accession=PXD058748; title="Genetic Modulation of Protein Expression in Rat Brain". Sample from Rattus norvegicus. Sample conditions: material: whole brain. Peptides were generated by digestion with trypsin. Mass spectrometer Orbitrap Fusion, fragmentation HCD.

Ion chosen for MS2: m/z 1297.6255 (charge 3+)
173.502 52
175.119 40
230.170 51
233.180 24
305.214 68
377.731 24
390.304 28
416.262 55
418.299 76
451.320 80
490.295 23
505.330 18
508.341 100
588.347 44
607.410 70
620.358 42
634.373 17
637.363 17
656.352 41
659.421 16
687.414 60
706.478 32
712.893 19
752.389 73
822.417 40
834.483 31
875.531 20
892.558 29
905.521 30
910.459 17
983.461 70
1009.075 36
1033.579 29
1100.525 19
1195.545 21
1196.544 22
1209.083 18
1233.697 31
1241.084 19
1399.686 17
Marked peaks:
451.320  y(1)
508.341  y(2)
607.410  y(3)
706.478  y(4)
892.558  y(5)
490.295  b(3)
637.363  b(4)
752.389  b(5)
910.459  b(7)
875.531  y(5)-17
1209.083  y(21)-18^2+
1195.545  b(10)-17
305.214  intact tag
1196.544  b(10)-17 13C
Potential peptides:
  (tmtpro)-GGAFDGTMNGPFGHGYGEGAGEGIDDVEWVVGK(tmtpro), fairly confident, 90%
Mods: a TMTpro tag on the N-terminus and a TMTpro tag on K33 | Formula: C160[13C]14H254N40[15N]4O55S | Share of listed intensity explained: 39% | Cleavages seen: 9 of 32 | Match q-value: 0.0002 | Protein: EH domain-containing protein 1 (Ehd1, Q641Z6) | Residues: 411-443 | Species: Rattus norvegicus | Order not fixed by the main ion series: G1-A3, G6-T7, M8-E28